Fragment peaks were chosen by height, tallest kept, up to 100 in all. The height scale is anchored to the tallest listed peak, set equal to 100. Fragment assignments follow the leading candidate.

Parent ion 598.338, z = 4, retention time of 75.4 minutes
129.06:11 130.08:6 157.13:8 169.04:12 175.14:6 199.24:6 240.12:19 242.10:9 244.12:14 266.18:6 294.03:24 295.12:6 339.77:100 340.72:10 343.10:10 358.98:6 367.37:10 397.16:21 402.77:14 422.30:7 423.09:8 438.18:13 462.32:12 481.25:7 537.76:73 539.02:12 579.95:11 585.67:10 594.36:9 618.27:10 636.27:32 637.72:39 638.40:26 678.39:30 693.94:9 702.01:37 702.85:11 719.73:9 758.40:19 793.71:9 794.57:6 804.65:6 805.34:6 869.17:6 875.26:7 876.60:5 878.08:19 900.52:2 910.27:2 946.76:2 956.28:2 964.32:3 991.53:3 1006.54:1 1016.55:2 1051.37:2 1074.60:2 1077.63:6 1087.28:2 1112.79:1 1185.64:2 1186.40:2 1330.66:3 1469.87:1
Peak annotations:
ion	m/z
y1-H2O	157.13
y1	175.14
b2	244.12
y5^2	339.77
b3	343.10
b7^2	367.37
y6^2	397.16
b8^2	402.77
b4-H2O	422.30
b4-NH3	423.09
b9^2	438.18
y9^2	537.76
y16-H2O^3 or y16-NH3^3	579.95
y16^3	585.67
b6-H2O	618.27
b6	636.27
y11^2	637.72
y5	678.39
y12^2	702.01
y13^2	758.40
y14^2	793.71
y16-H2O^2	869.17
y16^2	878.08
y9	1074.60
Possible sequences:
1) QDVPPVPAALQSLPALDPRLHR, probability 99%
PTMs: none
Formula: C107H176N32O30
Explained intensity: 65%
Backbone bonds with an ion: 12 of 21
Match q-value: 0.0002
Residues the ladder does not order: Q1-D2, P4-V6, S12-L13, P14-L16, P18-H21

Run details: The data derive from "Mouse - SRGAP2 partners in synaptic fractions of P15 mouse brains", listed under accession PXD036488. The sample was sourced from Mus musculus. The study identifies proteins that form complexes with SRGAP2 in developing synapses. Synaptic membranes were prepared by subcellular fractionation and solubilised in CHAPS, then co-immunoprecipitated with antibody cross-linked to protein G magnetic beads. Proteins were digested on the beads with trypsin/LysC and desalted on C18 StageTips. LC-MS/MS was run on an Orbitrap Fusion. Conditions of this sample: strain: Swiss; material: brain synaptic membrane fraction; time: postnatal day 15; extract: co-immunoprecipitation, on-bead tryptic digest. The proteins underwent trypsin digestion. The instrument in this experiment was Orbitrap Fusion; ions were fragmented by HCD. The fragment scans are low resolution (about ±0.5 m/z).